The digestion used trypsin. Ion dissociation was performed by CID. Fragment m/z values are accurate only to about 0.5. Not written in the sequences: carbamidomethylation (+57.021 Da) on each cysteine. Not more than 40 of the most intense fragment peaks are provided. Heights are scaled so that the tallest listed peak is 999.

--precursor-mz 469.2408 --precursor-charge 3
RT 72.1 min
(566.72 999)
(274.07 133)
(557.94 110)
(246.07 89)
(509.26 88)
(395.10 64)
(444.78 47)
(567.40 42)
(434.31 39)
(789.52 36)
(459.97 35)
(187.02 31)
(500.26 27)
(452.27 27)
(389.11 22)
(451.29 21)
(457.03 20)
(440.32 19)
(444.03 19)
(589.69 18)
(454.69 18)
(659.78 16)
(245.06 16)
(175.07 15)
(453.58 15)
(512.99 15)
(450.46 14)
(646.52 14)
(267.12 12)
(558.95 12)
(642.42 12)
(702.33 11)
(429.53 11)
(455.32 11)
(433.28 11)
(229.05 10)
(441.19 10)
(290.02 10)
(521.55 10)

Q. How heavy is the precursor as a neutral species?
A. (m/z − 1.00728) × 3 = 1404.701 Da.

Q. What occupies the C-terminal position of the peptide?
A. The residue is arginine (R).

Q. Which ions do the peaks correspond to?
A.
- 434.31: y3 +IK(+8.01)R(+10.01)
- 789.52: y6 +PEE
- 395.10: y6^2
- 444.78: y7^2 +V
- 509.26: y8^2 +E
- 566.72: y9^2 +D
- 274.07: b2 +SW
- 389.11: b3 +D
- 557.94: y9-H2O^2
- 246.07: a2

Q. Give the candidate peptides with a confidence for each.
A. SWDEVPEEIK(+8.01)R(+10.01) (prob. 99%)

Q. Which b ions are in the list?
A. b2 and b3.

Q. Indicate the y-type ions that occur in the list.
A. y3, y6, y7, y8 and y9.